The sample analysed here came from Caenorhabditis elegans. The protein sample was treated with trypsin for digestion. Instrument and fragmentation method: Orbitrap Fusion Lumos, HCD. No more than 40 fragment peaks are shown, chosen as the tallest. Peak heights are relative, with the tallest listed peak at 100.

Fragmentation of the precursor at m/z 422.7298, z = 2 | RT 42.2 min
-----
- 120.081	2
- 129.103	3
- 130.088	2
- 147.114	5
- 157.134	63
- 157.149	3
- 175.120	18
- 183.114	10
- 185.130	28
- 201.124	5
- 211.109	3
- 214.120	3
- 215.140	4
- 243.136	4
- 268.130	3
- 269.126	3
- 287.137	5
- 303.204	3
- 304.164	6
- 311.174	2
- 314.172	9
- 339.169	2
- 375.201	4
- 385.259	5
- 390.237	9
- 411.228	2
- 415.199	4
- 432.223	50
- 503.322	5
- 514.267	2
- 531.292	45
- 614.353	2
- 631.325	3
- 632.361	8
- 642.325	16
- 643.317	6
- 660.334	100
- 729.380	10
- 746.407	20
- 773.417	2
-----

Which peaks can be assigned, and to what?
175.12 = y1+, 304.16 = y2+, 375.20 = y3+, 432.22 = y4+, 531.29 = y5+, 660.33 = y6+, 773.42 = y7+, 185.13 = b2+, 314.17 = b3+, 287.14 = y2-NH3+, 415.20 = y4-NH3+, 514.27 = y5-NH3+, 642.33 = y6-H2O+, 157.13 = a2+, 215.14 = int IE-CO, 243.14 = int IE

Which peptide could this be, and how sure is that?
AIEVGAER
Match probability: 99%

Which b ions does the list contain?
b2 and b3.

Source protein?
V-type proton ATPase 116 kDa subunit a 2 (vha-5, G5EEK9), residues 339 to 346.